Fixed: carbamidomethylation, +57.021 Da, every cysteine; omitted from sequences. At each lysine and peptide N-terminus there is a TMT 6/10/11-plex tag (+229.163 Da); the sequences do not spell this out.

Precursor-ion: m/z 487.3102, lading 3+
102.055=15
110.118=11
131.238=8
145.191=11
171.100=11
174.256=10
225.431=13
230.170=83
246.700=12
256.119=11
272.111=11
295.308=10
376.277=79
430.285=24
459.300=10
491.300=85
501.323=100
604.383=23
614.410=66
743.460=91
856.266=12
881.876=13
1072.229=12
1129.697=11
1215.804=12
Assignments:
  102.055 immonium E
  230.170 cleaved tag
  376.277 y1
  430.285 b2
  491.300 y2
  501.323 b3
  604.383 y3
  614.410 b4
  743.460 b5
Ranking:
  SLAIELLDK | 99%
Elemental formula: C61[13C]8H120N12[15N]2O19 | Monoisotopic mass: 1458.9063 Da | Intensity explained: 76% | Backbone bonds with an ion: 7 of 8 | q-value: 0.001 | Order not shown by the fragments: S1-L2

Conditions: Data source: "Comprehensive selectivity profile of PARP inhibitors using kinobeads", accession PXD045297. The sample analysed here came from Homo sapiens. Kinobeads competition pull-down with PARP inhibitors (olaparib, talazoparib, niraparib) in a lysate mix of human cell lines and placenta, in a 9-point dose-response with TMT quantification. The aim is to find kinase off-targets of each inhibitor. The sample: material: lysate mix of HEK293, K-562, HepG2 cells and placenta; method: kinobeads pull-down, TMT labelled. The protein sample was treated with trypsin for digestion.